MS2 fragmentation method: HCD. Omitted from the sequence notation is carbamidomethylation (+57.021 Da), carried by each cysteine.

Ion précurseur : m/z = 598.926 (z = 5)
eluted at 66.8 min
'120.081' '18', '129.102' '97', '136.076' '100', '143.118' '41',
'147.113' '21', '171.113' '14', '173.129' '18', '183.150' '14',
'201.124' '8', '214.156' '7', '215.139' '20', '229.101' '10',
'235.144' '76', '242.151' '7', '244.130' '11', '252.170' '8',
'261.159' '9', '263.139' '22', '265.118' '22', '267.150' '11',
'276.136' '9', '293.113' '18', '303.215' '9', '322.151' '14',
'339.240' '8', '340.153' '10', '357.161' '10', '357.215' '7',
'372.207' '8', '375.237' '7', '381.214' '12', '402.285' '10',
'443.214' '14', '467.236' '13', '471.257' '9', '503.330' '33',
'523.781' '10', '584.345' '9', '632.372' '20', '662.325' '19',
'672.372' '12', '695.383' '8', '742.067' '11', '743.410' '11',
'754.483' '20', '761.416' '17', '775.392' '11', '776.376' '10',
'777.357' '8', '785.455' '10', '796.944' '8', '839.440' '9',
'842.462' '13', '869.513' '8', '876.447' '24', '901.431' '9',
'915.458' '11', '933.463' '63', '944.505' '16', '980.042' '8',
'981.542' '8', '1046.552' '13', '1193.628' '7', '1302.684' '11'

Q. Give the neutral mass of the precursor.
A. 2989.594 Da [(m/z − 1.00728) × 5].

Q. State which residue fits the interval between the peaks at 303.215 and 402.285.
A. Gap: 99.070 | Match: valine (V) | Residue mass: 99.068

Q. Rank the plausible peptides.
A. VYELDKNLKPIKPMQFLGDEETVRK
Chance of being right: 0.99

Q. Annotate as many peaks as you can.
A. immonium F = 120.081 | y(1)-H2O = 129.102 | immonium Y = 136.076 | internal LG-CO = 143.118 | y(1) = 147.113 | internal LG = 171.113 | internal TV-CO = 173.129 | internal TV = 201.124 | internal PM = 229.101 | a(2) = 235.144 | internal DK = 244.130 | y(4)^2 = 252.170 | internal FL = 261.159 | b(2) = 263.139 | internal YE-CO = 265.118 | internal QF = 276.136 | internal YE = 293.113 | y(2) = 303.215 | internal LKP = 339.240 | internal PMQ = 357.161 | internal LDK = 357.215 | y(6)-H2O^2 = 372.207 | y(6)^2 = 381.214 | y(3) = 402.285 | y(8)^2 = 467.236 | internal LDKN = 471.257 | y(4) = 503.330 | y(9)^2 = 523.781 | y(5) = 632.372 | y(6)-H2O = 743.410 | y(6) = 761.416 | y(13)^2 = 775.392 | y(14)^2 = 839.440 | y(7) = 876.447 | y(8)-H2O = 915.458 | y(8) = 933.463 | y(16)^2 = 944.505 | y(9) = 1046.552 | y(10) = 1193.628